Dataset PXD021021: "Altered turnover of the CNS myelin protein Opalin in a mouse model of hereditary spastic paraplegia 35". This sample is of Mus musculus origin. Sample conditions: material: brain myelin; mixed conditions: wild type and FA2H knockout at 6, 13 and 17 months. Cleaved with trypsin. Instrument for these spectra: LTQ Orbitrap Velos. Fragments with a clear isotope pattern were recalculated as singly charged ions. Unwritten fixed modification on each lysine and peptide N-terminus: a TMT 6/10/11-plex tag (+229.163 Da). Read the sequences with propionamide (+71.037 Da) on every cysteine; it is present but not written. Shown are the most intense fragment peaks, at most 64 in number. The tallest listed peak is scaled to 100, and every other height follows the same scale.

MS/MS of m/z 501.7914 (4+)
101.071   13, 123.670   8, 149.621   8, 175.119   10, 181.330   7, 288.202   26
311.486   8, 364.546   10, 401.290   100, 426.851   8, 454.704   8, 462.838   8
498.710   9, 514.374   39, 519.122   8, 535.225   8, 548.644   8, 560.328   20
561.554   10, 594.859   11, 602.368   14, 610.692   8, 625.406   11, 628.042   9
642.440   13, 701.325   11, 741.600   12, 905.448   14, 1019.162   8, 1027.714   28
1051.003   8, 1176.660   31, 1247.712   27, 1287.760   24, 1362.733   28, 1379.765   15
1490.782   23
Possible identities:
#1 LDGHGTVPLGADQILLR 0.99
Chemical formula: C86[13C]4H151N24[15N]O26
Precursor error: -0.1 ppm
Matched intensity: 56%
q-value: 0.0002
From protein: Phospholipid-transporting ATPase IA (Atp8a1, P70704)
Location: 237-253
Observed mass: 2003.136 Da
Ion assignments:
immonium Q 101.07
y1 175.12
y2 288.20
y3 401.29
y4 514.37
b9^2 560.33
y5-NH3 625.41
y5 642.44
b10 1176.66
b11 1247.71
b12 1362.73
b13 1490.78